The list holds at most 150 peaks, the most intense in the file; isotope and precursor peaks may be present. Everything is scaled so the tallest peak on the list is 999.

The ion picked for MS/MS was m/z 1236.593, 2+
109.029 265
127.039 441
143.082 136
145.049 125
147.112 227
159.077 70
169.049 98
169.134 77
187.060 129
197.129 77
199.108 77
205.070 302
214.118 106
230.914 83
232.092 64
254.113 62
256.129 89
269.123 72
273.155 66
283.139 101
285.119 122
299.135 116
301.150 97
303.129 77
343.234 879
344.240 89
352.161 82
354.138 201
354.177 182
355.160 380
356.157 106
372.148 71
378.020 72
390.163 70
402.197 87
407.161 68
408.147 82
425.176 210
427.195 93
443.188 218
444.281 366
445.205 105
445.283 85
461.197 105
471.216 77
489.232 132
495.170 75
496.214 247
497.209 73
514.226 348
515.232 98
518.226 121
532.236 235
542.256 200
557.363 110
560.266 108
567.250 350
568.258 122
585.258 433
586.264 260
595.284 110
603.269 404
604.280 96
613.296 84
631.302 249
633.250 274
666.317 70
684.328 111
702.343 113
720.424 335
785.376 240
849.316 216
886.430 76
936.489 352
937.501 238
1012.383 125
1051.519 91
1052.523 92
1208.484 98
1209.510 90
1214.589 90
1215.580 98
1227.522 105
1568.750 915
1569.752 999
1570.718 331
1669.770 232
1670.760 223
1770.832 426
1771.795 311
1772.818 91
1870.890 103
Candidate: AAASSGSAVTTPEQYDSEYLTPVK
Estimated confidence: 0.99
Lower-ranked matches: nothing close
Share of listed intensity explained: 58%
Cleavages seen: 17 of 23
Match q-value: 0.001
Neutral mass: 2471.171 Da
Ion assignments: 147.11 y1, 343.23 y3, 444.28 y4, 557.36 y5, 720.42 y6, 936.49 y8, 1051.52 y9, 1214.59 y10, 1568.75 y13, 1669.77 y14, 1770.83 y15, 143.08 b2, 214.12 b3, 301.15 b4, 445.21 b6, 532.24 b7, 603.27 b8, 702.34 b9, 283.14 b4-H2O, 427.20 b6-H2O, 514.23 b7-H2O, 585.26 b8-H2O, 684.33 b9-H2O, 785.38 b10-H2O, 886.43 b11-H2O, 273.16 a4, 159.08 int(AS), 169.13 int(PV-CO), 197.13 int(PV), 199.11 int(TP), 232.09 int(SSG), 303.13 int(ASSG), 355.16 int(PEQ), 495.17 int(YDSE), 518.23 int(PEQY), 633.25 int(PEQYD), 344.24 y3 iso1, 445.28 y4 iso1, 515.23 b7-H2O iso1, 586.26 b8-H2O iso1, 1052.52 y9 iso1, 1569.75 y13 iso1, 1670.76 y14 iso1

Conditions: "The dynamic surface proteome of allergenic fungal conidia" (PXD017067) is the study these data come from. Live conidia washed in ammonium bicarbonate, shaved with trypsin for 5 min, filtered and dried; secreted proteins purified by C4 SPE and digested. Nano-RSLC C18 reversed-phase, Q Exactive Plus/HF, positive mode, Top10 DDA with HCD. Proteins were subjected to digestion with trypsin.